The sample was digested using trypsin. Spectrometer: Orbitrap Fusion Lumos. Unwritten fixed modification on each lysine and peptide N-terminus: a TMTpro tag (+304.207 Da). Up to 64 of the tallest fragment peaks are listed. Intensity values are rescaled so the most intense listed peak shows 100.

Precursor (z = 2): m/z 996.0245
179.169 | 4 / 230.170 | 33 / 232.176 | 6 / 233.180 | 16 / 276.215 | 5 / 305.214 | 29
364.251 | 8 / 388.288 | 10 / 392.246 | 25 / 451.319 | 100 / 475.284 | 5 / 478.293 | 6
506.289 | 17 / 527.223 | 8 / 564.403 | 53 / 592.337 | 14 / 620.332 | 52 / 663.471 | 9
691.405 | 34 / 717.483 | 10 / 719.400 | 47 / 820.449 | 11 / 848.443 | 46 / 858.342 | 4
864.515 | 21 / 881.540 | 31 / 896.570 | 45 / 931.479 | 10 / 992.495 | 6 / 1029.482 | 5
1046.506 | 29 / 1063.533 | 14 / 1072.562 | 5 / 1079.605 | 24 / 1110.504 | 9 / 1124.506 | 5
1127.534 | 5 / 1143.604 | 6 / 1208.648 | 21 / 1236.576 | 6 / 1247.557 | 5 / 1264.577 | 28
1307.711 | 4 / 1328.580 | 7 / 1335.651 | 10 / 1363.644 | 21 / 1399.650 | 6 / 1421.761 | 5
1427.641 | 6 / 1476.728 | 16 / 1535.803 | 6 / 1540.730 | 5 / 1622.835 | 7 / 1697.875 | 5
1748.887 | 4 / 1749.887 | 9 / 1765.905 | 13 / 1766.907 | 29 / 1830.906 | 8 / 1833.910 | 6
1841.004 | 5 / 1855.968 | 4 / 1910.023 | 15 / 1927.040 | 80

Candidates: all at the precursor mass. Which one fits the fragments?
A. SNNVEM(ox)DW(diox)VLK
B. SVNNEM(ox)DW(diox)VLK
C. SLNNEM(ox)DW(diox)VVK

Answer: A
Count the b and y ions that match: 14 for A, 12 for B and 4 for C.

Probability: 90%
Peak assignments: 451.32 -> y1 | 564.40 -> y2 | 620.33 -> b3 | 719.40 -> b4 | 848.44 -> b5 | 691.41 -> a4 | 881.54 -> y4 | 1046.51 -> b7-CH4SO | 305.21 -> intact tag | 1264.58 -> b8-CH4SO | 392.25 -> b1 | 1079.61 -> y6-CH4SO | 1208.65 -> y7-CH4SO | 864.52 -> y4-NH3 | 1363.64 -> b9-CH4SO | 506.29 -> b2 | 1476.73 -> b10-CH4SO | 592.34 -> a3 | 820.45 -> a5 | 931.48 -> b6-CH4SO | 1110.50 -> b7 | 663.47 -> y3 | 364.25 -> a1 | 1328.58 -> b8 | 1427.64 -> b9 | 478.29 -> a2 | 1143.60 -> y6 | 1535.80 -> y10-CH4SO | 1399.65 -> a9 | 1540.73 -> b10 | 1421.76 -> y9-CH4SO | 1307.71 -> y8-CH4SO